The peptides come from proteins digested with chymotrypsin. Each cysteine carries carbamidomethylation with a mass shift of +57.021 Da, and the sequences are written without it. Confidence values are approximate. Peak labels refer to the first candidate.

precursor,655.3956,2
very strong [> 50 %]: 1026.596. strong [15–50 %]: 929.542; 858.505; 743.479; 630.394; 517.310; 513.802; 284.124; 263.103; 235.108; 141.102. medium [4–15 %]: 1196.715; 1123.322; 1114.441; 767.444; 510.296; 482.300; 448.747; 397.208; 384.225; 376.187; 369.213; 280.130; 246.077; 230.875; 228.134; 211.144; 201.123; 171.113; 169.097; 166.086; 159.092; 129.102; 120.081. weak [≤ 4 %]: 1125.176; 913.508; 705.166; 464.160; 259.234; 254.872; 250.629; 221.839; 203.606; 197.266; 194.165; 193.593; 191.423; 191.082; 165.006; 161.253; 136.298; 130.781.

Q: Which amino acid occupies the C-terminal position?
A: L/I = leucine or isoleucine.

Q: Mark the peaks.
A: [(517.31, "y_4"), (630.39, "y_5"), (743.48, "y_6"), (858.51, "y_7"), (929.54, "y_8"), (1026.60, "y_9"), (513.80, "y_9^2"), (171.11, "b_2"), (141.10, "int(PA-CO)"), (169.10, "int(PA)"), (211.14, "int(IP)"), (284.12, "int(PAD)"), (397.21, "int(IPAD)"), (510.30, "int(PADLI)")]

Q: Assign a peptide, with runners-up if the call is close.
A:
* LGIPADLITRQL (near certain)

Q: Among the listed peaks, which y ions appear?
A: y4, y5, y6, y7, y8 and y9.

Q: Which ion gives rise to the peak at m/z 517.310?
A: The ion at m/z 517.310 is y_4, corresponding to the last 4 residues (TRQL), charge 1+.